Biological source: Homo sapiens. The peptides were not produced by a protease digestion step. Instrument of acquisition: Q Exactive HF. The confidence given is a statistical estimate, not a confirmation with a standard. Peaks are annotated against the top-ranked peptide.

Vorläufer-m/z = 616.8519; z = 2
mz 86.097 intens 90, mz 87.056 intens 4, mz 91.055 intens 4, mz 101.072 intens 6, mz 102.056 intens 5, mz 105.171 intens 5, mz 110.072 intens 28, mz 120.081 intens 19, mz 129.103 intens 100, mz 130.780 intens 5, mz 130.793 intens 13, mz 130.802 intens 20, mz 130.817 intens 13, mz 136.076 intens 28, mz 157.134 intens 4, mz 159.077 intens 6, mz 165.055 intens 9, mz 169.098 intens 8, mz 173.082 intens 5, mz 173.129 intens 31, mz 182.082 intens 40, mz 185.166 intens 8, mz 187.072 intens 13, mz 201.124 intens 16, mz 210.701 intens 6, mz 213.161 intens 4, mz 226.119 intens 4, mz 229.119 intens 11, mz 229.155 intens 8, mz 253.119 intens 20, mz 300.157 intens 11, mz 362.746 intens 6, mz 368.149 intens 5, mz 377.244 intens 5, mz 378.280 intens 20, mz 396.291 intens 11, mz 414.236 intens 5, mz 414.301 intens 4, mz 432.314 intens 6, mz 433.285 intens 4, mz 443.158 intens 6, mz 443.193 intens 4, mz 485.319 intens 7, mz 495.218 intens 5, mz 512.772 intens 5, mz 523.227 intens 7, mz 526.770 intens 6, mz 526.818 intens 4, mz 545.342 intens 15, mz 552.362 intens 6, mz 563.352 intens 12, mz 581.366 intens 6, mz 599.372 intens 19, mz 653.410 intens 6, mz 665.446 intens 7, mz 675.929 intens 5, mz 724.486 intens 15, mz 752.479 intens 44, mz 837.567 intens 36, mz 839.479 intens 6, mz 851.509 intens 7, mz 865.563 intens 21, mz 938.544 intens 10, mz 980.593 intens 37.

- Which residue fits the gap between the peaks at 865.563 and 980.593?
  Peak-to-peak difference 115.030; matches aspartate (D), residue mass 115.027.

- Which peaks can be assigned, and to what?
  182.082,y1+ +Y
253.119,y2+ +A
368.149,y3+ +D
201.124,b2+ +TV
485.319,b4+ +RK
653.410,b6+ +PA
752.479,b7+ +V
865.563,b8+ +I
433.285,b8++
980.593,b9+ +D
173.129,a2+
724.486,a7+
837.567,a8+
300.157,internal-IDA
86.097,Imm-L/I
136.076,Imm-Y

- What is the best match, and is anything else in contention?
  TVRKPAVIDAY 99%

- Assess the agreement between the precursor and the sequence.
  That is an error of -2.6 ppm, since the calculated m/z is 616.8535.